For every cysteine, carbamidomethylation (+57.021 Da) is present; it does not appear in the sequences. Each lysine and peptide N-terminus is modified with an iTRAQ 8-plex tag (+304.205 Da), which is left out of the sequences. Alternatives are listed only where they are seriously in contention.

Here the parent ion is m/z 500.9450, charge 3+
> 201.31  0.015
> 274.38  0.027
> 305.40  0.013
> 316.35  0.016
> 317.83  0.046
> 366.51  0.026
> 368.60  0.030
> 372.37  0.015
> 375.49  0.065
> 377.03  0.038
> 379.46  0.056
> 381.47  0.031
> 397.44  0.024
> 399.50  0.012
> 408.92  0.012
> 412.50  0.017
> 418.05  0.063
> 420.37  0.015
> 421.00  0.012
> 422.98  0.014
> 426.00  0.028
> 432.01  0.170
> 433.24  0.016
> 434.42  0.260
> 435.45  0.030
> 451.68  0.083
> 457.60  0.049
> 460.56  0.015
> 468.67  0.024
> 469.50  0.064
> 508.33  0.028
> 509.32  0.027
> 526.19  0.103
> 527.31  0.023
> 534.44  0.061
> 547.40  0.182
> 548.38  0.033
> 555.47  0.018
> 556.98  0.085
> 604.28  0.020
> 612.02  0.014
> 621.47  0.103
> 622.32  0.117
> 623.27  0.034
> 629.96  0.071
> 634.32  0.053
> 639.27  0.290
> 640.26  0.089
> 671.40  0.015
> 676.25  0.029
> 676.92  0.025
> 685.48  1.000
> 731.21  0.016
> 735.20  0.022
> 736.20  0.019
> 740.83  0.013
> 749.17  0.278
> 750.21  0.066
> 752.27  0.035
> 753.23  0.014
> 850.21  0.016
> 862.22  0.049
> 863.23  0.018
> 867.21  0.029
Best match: ELSDIIHEQI - 0.85 or ELSDIIHEQL - 0.10
Mods: only the fixed ones; Chemical formula: C59[13C]7H109N16[15N]O22; Calculated mass: 1499.8138 Da; Precursor mass error: -0.4 ppm; Cleavages seen: 9 of 9; Neutral mass: 1499.813 Da; Order taken from the database: none
Assignments under the best match:
y4	526.19
y5	639.27
y6	752.27
y7++	434.42
y9++	534.44
b2	547.40
b3	634.32
b4	749.17
b5++	432.01
b7++	556.98
b8++	621.47
b9++	685.48
y5-NH3	622.32
y4 13C	527.31
b2 13C	548.38
y5-NH3 13C	623.27
y5 13C	640.26
b4 13C	750.21
y6 13C	753.23

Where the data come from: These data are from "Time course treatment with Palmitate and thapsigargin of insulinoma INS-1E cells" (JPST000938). Taxon: Rattus rattus. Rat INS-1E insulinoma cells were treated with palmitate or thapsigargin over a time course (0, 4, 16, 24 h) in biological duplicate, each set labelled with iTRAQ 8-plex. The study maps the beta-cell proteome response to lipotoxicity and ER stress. Sample details: material: INS-1E insulinoma cells; strain: INS-1E. Proteolysis: trypsin. Acquired on LTQ Orbitrap Velos with CID. Fragments were measured at unit resolution, so match them within 0.5 m/z.